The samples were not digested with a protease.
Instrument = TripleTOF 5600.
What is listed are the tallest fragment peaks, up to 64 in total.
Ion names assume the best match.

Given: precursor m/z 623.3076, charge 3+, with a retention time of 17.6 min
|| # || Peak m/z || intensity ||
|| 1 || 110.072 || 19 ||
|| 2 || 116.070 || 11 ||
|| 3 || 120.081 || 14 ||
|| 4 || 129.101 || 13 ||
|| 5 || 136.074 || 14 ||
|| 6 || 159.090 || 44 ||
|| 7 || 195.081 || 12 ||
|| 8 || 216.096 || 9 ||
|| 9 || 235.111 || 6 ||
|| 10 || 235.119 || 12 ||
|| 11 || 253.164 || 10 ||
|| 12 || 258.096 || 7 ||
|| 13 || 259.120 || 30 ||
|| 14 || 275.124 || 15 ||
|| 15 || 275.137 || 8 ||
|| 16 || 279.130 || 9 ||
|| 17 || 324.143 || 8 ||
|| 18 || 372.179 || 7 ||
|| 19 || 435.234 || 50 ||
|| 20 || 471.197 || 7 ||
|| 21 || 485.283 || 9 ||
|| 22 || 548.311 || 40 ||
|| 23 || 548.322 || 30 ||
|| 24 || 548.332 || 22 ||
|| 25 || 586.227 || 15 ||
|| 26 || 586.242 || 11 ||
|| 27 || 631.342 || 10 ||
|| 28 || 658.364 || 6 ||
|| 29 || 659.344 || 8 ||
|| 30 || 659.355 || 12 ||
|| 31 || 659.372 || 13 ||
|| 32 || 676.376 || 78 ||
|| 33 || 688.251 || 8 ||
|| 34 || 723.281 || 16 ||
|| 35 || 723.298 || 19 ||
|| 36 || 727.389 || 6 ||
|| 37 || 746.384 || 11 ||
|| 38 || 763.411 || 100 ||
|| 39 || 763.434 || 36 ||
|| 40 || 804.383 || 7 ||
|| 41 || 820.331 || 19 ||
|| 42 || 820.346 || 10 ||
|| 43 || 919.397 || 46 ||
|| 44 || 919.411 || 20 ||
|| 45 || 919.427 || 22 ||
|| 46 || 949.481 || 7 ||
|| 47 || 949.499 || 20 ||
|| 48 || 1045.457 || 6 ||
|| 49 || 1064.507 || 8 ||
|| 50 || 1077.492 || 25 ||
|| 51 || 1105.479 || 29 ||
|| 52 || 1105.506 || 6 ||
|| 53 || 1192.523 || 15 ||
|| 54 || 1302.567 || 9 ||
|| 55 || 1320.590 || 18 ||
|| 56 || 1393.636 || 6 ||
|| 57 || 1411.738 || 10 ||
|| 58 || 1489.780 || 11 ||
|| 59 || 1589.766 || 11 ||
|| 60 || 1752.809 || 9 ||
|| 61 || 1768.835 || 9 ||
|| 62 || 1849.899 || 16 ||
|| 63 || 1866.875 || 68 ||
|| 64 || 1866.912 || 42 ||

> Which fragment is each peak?
imm(H) = 110.072, y1 = 116.070, imm(F) = 120.081, imm(Y) = 136.074, imm(W) = 159.090, internal-SQ = 216.096, internal-PH = 235.119, internal-HH = 275.124, y2 = 279.130, internal-PHH = 372.179, y3 = 435.234, internal-HGFE = 471.197, internal-SQIR = 485.283, y4 = 548.322, y5-NH3 = 659.355, y5 = 676.376, y6-NH3 = 746.384, y6 = 763.411, b7 = 804.383, b8 = 919.411, y7 = 949.481, y8 = 1064.507, a9 = 1077.492, b9 = 1105.479, b10 = 1192.523, b11-H2O = 1302.567, b11 = 1320.590, b13 = 1589.766, b14 = 1752.809, y14 = 1768.835

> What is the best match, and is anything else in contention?
VPHHGFEDWSQIRYP, near certain

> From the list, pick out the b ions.
b7, b8, b9, b10, b11, b13 and b14.

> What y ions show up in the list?
y1, y2, y3, y4, y5, y6, y7, y8 and y14.

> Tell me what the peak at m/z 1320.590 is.
Ion: b11. m/z: 1320.590. Corresponds to the first 11 residues (VPHHGFEDWSQ), charge 1+.